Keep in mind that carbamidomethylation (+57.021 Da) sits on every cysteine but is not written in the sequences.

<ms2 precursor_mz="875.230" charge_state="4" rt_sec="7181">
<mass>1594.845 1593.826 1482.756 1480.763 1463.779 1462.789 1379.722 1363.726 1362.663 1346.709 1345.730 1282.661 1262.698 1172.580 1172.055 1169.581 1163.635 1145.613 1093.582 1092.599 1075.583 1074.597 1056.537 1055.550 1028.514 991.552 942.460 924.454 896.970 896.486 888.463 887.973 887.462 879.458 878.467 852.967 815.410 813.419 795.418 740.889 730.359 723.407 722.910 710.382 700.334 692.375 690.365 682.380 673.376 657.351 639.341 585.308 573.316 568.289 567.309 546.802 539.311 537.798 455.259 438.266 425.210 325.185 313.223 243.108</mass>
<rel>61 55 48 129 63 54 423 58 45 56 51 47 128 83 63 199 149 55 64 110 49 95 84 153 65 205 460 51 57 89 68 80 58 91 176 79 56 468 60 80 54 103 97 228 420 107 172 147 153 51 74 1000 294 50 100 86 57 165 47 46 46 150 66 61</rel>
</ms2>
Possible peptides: {"IGGIGGPSAPAITAVTVNQSLLTPLNLEIDPNAQR": 0.99}
PTMs: none
Elemental formula: C153H257N43O50
From protein: Keratin, type II cuticular Hb4 (Krt84, Q99M73)
Precursor neutral mass: 3496.891 Da
Residues whose order the peaks leave open: I1-G6, P7-S8, P10-A11, T16-L22, P31-R35
Ions assigned:
| m/z | ion |
|---|---|
| 585.31 | y5 |
| 700.33 | y6 |
| 813.42 | y7 |
| 942.46 | y8 |
| 1055.55 | y9 |
| 1169.58 | y10 |
| 1282.66 | y11 |
| 1379.72 | y12 |
| 690.37 | y12++ |
| 1480.76 | y13 |
| 740.89 | y13++ |
| 455.26 | b6 |
| 639.34 | b8 |
| 710.38 | b9 |
| 878.47 | b11 |
| 991.55 | b12 |
| 1092.60 | b13 |
| 1163.64 | b14 |
| 1262.70 | b15 |
| 924.45 | y8-H2O |
| 692.38 | b9-H2O |
| 1074.60 | b13-H2O |
| 1345.73 | b16-H2O |
| 243.11 | int(NQ) |
| 325.19 | int(PLN) |
| 438.27 | int(PLNL) |
| 567.31 | int(PLNLE) |

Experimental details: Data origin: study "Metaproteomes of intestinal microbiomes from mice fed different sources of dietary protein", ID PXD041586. Protease for the digest: trypsin. Mass spectrometer: Q Exactive HF. Fragmentation method: HCD.